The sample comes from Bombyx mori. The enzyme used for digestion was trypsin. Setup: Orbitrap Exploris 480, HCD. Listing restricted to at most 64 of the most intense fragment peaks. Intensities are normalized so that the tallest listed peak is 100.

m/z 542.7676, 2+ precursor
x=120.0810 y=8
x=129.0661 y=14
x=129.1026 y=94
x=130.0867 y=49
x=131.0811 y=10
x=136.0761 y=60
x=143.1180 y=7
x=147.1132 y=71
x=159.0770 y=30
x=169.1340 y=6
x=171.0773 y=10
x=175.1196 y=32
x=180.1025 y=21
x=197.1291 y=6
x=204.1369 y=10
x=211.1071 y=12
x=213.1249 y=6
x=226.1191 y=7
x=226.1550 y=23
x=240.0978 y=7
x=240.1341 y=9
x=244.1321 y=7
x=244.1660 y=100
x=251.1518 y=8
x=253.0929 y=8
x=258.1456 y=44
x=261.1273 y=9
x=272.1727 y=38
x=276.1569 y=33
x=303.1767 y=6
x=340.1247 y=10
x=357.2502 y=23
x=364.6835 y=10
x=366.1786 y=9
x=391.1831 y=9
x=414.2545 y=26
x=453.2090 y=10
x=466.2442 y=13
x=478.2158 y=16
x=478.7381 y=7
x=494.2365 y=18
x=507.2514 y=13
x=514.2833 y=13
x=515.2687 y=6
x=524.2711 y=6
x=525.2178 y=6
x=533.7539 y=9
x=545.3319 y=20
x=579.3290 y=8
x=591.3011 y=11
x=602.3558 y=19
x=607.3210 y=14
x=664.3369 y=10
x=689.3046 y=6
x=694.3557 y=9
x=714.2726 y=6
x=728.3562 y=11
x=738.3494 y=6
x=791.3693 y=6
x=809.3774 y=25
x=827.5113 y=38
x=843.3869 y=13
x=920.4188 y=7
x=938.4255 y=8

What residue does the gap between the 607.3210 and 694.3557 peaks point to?
Here the gap is 87.0347, a match for serine (S) with its residue mass of 87.0320.

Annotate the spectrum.
y(1)-H2O 129.1026, y(1) 147.1132, y(1)-NH3 130.0867, y(2)-H2O 258.1456, y(2) 276.1569, b(8) 809.3774, b(5) 494.2365, y(4) 478.2158, b(6) 607.3210, b(2) 129.0661, a(5) 466.2442, y(9)++ 507.2514, y(7) 843.3869, y(6) 728.3562, y(5) 591.3011, int. DHLS 453.2090, y(6)++ 364.6835, b(7) 694.3557, int. LDH 366.1786, y(3) 391.1831, a(6) 579.3290, b(9) 938.4255, b(9)-H2O 920.4188, y(8)++ 478.7381, b(8)-H2O 791.3693

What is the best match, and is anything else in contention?
AGLDHLSN[Deamidated]EK
Certainty: confident, 99%

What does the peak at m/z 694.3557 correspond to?
What appears at m/z 694.3557 is b(7), namely the first 7 residues (AGLDHLS), charge 1+.

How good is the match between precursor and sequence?
The calculated m/z is 542.7671, so the error is +0.9 ppm.